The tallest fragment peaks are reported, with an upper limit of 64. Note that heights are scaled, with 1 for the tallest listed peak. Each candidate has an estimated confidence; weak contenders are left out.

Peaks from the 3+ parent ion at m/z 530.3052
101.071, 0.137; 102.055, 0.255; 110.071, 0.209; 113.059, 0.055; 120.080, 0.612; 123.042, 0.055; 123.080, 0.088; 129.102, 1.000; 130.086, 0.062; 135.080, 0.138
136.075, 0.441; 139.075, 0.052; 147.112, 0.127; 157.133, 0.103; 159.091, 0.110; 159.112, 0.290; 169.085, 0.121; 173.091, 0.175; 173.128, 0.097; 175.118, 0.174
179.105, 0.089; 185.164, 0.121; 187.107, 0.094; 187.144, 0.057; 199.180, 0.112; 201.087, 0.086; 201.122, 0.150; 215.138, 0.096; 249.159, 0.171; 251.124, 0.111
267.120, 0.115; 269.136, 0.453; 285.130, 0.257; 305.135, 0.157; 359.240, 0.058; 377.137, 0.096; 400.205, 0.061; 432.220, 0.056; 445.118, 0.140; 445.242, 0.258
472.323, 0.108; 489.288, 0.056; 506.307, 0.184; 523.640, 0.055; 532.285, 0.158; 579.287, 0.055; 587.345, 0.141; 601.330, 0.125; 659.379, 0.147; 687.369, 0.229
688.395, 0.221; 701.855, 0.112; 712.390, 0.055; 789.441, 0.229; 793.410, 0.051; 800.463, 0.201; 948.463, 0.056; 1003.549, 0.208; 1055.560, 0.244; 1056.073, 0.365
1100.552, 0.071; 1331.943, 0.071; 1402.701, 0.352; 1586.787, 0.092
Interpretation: SGSSRVLITTDLLAR
Match probability: 0.90
Mods: none
Formula: C67H121N21O23
Theoretical neutral mass: 1587.8944 Da
Matched intensity: 15%
Backbone bonds with an ion: 7 of 14
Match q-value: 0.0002
Observed mass: 1587.894 Da
Stretches of unproven order: S1-L7, L13-A14
What each peak is:
175.118	y1
359.240	y3
472.323	y4
587.345	y5
659.379	a7
687.369	b7
688.395	y6
789.441	y7
800.463	b8
1100.552	b11-NH3

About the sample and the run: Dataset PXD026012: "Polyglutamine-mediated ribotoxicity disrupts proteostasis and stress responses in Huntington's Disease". The study's record names Homo sapiens and Mus musculus. Recorded for this sample: method: HCD, Orbitrap MS/MS peak list (MaxQuant). Digestion protease: trypsin. Processing: isotope clusters collapsed and converted to charge 1; other peaks left as measured.